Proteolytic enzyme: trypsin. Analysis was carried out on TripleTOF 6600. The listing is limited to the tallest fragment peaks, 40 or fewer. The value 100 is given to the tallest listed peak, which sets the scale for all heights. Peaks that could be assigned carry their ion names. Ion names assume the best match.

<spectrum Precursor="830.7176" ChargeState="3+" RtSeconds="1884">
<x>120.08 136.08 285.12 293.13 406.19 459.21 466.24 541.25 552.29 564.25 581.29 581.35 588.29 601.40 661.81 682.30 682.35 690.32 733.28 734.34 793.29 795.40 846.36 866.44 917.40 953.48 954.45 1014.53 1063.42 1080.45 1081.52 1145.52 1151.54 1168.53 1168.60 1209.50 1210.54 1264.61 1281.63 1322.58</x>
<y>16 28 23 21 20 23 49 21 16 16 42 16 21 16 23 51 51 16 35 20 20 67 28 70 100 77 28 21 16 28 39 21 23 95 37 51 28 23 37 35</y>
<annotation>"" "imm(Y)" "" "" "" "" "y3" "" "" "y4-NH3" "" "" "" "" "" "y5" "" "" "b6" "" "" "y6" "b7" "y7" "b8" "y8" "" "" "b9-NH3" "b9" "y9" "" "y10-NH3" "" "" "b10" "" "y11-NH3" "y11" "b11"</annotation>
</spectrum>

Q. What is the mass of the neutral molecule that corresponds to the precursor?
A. The value is 2489.131 Da, the product of (m/z − 1.00728) and 3.

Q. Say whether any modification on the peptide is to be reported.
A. Yes. Modification list: oxidation on M2.

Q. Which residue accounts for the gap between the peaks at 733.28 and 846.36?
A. A residue mass of 113.08, that of leucine or isoleucine (L/I), matches the observed gap of 113.08.

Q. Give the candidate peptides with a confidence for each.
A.
* AM[Oxidation]QEQELAYEISQSALTDYQR (secure, 99%)

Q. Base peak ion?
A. Ion: b8. m/z: 917.40. Corresponds to the first 8 residues (AMQEQELA), charge 1+.